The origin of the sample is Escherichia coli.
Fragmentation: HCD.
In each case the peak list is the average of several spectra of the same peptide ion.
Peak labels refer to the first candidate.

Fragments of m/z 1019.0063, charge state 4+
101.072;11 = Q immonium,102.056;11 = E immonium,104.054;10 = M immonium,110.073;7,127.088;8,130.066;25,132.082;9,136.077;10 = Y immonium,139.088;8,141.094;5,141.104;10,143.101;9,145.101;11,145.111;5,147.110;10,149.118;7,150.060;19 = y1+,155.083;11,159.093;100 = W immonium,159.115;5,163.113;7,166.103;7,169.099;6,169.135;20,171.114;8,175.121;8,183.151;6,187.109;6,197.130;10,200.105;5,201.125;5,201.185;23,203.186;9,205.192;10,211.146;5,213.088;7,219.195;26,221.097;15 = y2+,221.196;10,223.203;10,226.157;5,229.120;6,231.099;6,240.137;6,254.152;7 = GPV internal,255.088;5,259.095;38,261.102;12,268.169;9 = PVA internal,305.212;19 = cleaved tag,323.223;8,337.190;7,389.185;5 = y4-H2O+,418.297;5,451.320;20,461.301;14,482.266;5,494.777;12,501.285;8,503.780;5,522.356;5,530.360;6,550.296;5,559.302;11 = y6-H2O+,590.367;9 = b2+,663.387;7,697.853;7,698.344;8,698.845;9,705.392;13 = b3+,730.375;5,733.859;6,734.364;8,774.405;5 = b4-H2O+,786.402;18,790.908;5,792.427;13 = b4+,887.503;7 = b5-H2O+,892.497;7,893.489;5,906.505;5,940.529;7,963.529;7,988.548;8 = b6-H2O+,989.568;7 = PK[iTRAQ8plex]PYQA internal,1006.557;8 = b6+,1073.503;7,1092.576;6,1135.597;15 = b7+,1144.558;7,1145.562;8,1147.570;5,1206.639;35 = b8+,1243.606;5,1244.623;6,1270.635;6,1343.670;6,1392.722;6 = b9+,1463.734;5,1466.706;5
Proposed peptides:
  [iTRAQ8plex]-WVDSITEAWAMDNDAPK[iTRAQ8plex]PYQAGTWGPVASVAM: fairly high, 90%
PTMs: an iTRAQ 8-plex tag on the N-terminus and an iTRAQ 8-plex tag on K17 | Monoisotopic mass: 4071.9960 Da | Explained intensity: 35% | Backbone bonds with an ion: 9 of 31 | Species: Escherichia coli | Order not fixed by the main ion series: W1-V2, I5-T6, A10-V30